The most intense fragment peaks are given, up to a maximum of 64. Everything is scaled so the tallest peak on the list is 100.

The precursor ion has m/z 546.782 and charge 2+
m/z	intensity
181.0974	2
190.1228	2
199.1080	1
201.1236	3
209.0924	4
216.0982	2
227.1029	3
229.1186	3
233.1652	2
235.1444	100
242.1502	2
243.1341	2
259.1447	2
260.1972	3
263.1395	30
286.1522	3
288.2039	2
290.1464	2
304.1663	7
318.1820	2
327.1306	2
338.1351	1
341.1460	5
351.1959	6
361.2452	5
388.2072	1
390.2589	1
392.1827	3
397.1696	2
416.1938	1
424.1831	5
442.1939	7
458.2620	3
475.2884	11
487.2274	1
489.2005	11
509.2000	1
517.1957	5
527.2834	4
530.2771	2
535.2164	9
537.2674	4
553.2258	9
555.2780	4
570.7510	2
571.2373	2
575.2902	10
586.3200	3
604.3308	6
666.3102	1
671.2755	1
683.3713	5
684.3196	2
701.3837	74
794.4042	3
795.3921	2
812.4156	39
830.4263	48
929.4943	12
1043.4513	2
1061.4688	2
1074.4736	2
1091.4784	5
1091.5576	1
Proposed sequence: YVEPENTLK
ID confidence: 99%
Modifications: none
Bond coverage: 7 of 8
Order not fixed by the main ion series: L8-K9
Matched peaks:
internal EP-28	199.1080
internal VE-28	201.1236
internal EP-18	209.0924
internal NT	216.0982
internal EP	227.1029
internal VE	229.1186
a2	235.1444
y2	260.1972
b2	263.1395
internal PEN	341.1460
y6^2	351.1959
y3	361.2452
b3	392.1827
internal PENT	442.1939
y4-17	458.2620
y4	475.2884
internal PENTL	555.2780
y5-18	586.3200
y5	604.3308
y6-18	683.3713
y6	701.3837
y7-18	812.4156
y7	830.4263
y8	929.4943

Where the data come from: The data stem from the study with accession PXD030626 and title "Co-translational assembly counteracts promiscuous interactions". Material from Saccharomyces cerevisiae was analysed. The sample: material: affinity pull-down eluate. The digest was prepared with trypsin. Spectra were acquired on Orbitrap Fusion Lumos. Fragments with a clear isotope pattern were recalculated as singly charged ions.